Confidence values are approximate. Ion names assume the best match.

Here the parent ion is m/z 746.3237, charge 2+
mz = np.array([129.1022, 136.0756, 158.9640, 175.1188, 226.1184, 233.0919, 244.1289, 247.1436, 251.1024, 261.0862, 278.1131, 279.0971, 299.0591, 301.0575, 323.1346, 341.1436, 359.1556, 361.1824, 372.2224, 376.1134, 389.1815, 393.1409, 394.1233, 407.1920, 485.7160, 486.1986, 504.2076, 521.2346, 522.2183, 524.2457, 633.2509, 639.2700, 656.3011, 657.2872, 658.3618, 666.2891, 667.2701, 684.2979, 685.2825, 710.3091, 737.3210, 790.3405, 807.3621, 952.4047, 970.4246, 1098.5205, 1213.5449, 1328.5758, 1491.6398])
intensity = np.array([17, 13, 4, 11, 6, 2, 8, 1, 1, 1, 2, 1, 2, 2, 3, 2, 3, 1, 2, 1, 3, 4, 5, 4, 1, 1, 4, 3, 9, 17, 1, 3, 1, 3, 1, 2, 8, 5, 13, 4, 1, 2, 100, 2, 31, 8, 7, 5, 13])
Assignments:
175.1188,y1
361.1824,y3
524.2457,y4
639.2700,y5
710.3091,y6
807.3621,y7
970.4246,y8
485.7160,y8++
1098.5205,y9
1213.5449,y10
1328.5758,y11
279.0971,b2
394.1233,b3
522.2183,b4
685.2825,b5
790.3405,y7-NH3
261.0862,b2-H2O
376.1134,b3-H2O
504.2076,b4-H2O
667.2701,b5-H2O
251.1024,a2
657.2872,a5
737.3210,prec-H2O++
1491.6398,prec
244.1289,int(DK)
359.1556,int(N(+0.98)DK)
407.1920,int(DKY)
633.2509,int(PADYAD)
136.0756,Imm-Y
Interpretation: YN(+0.98)DKYPADYADR
Assignment confidence: 99%
Modified residues: deamidation on N2; Elemental formula: C66H90N16O24; Calculated mass: 1490.6314 Da; Mass error: +1.0 ppm; Explained intensity: 82%; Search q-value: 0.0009; Source protein: Uncharacterized protein (NVIE_016740, A0A060HS03); Position in protein: 1054-1065; Precursor neutral mass: 1490.633 Da

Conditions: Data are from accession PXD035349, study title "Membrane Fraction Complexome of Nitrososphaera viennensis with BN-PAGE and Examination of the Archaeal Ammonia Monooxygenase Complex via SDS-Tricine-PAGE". The material is from Nitrososphaera viennensis EN76. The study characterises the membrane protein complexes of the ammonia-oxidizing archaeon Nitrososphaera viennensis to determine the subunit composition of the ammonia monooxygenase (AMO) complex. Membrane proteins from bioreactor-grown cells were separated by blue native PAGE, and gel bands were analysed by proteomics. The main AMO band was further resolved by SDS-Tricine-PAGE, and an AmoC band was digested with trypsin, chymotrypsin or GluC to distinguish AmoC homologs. Experimental condition: strain: EN76; material: membrane fraction; medium: freshwater medium with ammonium chloride and pyruvate; setting: continuous bioreactor culture; extract: n-dodecyl-beta-D-maltoside solubilised membrane proteins, gel bands. The proteins had been digested by trypsin. Instrument = Q Exactive HF. Processing: isotope clusters collapsed and converted to charge 1; other peaks left as measured.